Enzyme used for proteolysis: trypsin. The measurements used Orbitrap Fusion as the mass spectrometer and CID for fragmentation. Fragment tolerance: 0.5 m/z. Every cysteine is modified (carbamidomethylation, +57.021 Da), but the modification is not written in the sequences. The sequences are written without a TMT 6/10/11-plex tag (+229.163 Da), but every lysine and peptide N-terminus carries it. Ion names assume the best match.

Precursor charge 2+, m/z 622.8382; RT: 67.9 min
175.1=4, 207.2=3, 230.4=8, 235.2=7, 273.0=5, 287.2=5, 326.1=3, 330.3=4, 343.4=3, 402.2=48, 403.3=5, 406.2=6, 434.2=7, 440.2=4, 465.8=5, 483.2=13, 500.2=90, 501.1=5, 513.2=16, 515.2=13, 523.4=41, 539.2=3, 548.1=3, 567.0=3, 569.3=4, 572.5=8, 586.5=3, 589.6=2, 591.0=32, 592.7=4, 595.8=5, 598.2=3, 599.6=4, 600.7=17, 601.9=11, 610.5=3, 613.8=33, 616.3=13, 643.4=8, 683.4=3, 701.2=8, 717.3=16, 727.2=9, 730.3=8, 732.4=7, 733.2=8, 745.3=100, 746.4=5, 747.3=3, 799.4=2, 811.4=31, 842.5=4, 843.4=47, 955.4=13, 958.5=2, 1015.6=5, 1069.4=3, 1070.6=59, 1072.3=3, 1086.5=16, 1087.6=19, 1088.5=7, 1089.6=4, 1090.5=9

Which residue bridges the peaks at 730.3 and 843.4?
Observed 113.1, residue mass 113.1, matched to leucine or isoleucine (L/I).

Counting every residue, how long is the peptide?
Peptide length = 9 residues.

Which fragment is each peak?
y1+	175.1
y4+	500.2
y6+	730.3
y7+	843.4
y8+	958.5
b1+	287.2
b2+	402.2
b3+	515.2
b4+	616.3
b5+	745.3
b6+	842.5
b7+	955.4
b8+	1070.6
y2-NH3+	273.0
y4-NH3+	483.2
b4-H2O+	598.2
b5-H2O+	727.2
a5+	717.3
prec-H2O++	613.8
y4+ M+1	501.1
b5+ M+1	746.4

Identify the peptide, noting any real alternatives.
GDLTEPIDR
Confidence: confident

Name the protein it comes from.
Short chain dehydrogenase (PAPYR_1400, A0ABQ8UXV2), residues 93 to 101.